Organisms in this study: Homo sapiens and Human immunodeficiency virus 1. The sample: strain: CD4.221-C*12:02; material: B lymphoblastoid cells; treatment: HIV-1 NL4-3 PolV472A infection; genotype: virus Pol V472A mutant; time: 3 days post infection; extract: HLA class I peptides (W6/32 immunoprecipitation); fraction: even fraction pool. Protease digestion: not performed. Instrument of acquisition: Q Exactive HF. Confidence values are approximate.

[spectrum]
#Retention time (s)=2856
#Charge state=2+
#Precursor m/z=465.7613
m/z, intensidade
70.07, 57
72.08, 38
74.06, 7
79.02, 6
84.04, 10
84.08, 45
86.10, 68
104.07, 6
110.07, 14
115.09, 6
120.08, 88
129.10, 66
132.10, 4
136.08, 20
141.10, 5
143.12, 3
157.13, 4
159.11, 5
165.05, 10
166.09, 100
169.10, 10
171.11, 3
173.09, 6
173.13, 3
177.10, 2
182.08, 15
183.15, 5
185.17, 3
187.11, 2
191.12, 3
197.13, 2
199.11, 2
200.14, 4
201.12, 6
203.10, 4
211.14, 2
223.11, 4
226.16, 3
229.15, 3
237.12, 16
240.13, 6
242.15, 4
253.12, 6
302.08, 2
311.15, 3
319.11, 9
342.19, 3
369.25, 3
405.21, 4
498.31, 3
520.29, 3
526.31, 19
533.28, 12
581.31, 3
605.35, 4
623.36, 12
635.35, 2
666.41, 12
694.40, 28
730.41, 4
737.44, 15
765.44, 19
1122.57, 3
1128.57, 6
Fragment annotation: 166.09 = y1 +F, 237.12 = y2 +A, 405.21 = y4 +PA, 342.19 = b3 +NAR, 526.31 = b5 +IA, 623.36 = b6 +P, 694.40 = b7 +A, 765.44 = b8 +A, 605.35 = b6-18, 498.31 = a5, 666.41 = a7, 737.44 = a8, 141.10 = internal AP-28, 169.10 = internal AP, 240.13 = internal APA, 70.07 = Imm-P, 86.10 = Imm-L/I, 120.08 = Imm-F
Best match: NARIAPAAF, probability 0.98
Modifications: none; Elemental formula: C42H67N13O11; Theoretical neutral mass: 929.5083 Da; Precursor mass error: -0.3 ppm; Explained intensity: 55%; Bond coverage: 5 of 8; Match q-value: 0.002; Species: Homo sapiens; Measured neutral mass: 929.508 Da; Residues the ladder does not order: N1-R3, I4-A5